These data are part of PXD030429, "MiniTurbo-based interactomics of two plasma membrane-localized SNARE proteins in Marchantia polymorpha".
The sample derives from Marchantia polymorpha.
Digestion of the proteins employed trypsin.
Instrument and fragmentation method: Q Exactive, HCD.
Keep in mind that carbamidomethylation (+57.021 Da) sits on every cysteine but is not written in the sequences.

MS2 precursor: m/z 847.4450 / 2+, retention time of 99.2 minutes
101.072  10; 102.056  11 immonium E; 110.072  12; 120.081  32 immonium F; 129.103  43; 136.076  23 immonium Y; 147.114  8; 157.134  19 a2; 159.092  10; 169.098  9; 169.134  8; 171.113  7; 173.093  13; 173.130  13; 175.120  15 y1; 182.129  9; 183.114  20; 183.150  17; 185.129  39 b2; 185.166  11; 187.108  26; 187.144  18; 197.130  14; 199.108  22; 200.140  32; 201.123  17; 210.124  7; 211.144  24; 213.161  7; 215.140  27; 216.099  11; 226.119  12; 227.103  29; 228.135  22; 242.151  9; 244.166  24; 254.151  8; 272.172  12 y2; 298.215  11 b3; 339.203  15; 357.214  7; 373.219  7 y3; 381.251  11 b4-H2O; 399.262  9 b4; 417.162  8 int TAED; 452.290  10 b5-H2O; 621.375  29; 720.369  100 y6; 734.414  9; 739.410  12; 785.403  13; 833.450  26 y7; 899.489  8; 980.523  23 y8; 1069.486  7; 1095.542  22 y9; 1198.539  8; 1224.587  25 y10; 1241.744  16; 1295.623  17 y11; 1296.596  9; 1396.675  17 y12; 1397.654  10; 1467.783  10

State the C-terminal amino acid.
Residue: arginine (R).

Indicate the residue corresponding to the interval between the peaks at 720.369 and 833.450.
The residue matching the gap of 113.081 is leucine or isoleucine (L/I), residue mass 113.084.

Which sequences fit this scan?
ALITAEDFLPYSTPR - 99%

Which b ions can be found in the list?
b2, b3 and b4.

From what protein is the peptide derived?
TORTIFOLIA1/SINE1-2 N-terminal domain-containing protein (AXG93_2490s1320, A0A176W6V6), residues 694 to 708 (other genes whose proteins hold it: 1).